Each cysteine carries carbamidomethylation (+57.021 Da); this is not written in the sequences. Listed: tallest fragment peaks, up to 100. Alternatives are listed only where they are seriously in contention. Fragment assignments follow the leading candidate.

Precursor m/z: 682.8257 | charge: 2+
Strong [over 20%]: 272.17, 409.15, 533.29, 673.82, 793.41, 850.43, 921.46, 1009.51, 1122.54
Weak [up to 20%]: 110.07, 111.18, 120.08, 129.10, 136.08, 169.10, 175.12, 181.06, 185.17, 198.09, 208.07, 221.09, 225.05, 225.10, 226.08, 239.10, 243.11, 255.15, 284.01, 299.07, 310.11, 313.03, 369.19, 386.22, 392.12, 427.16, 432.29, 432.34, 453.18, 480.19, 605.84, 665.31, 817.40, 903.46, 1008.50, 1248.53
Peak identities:
imm F: 120.08
imm Y: 136.08
y1+: 175.12
b2-H2O+: 225.10
b2-NH3+: 226.08
b2+: 243.11
y2-NH3+: 255.15
y2+: 272.17
y3-NH3+: 369.19
y3+: 386.22
b4-NH3+: 427.16
y4+: 533.29
p-H2O++: 673.82
y6+: 793.41
y7+: 850.43
y8+: 921.46
y9+: 1008.50
y9+ M+1: 1009.51
y10+: 1122.54
Proposed peptide: QNNSAGPYFNPR
P(correct): 99%
Formula: C59H85N19O19; Monoisotopic mass: 1363.6269 Da; Bonds covered: 9 of 11; Species: Homo sapiens

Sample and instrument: This one is from Homo sapiens. These are HCD spectra.